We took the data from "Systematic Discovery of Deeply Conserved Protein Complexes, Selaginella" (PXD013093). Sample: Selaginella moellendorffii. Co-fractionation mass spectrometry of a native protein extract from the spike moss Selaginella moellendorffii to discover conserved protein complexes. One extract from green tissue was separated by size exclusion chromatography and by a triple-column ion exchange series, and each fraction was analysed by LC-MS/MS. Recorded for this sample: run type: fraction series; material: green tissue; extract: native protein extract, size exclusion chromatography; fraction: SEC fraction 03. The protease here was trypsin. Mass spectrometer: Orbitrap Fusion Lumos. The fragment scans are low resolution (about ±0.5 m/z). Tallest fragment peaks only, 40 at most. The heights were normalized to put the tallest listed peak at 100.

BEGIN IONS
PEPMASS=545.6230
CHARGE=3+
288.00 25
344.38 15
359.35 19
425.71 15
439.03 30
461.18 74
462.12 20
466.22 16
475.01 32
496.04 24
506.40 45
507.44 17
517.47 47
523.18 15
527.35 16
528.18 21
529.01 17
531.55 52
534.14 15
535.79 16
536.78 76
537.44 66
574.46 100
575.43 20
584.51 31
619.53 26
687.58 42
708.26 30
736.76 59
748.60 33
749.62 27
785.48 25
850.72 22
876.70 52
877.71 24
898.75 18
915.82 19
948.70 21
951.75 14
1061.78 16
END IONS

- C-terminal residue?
  Lysine, K.

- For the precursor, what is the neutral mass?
  Multiplying (m/z − 1.00728) by 3 gives a neutral mass of 1633.847 Da.

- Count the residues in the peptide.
  It has 14 residues.

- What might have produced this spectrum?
  1) YGLNHVTYLIEQGK (99%)

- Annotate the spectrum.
  y5 = 574.46 | y4 = 461.18 | y13^2 = 736.76 | b9^2 = 531.55 | y6 = 687.58 | b8^2 = 475.01 | y12^2 = 708.26 | b7 = 785.48 | y5^2 = 288.00 | y7 = 850.72 | b8 = 948.70 | y5 13C = 575.43 | y4 13C = 462.12 | b9 = 1061.78 | y7^2 = 425.71 | y6^2 = 344.38 | y8 = 951.75

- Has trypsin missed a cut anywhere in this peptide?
  No missed cleavages.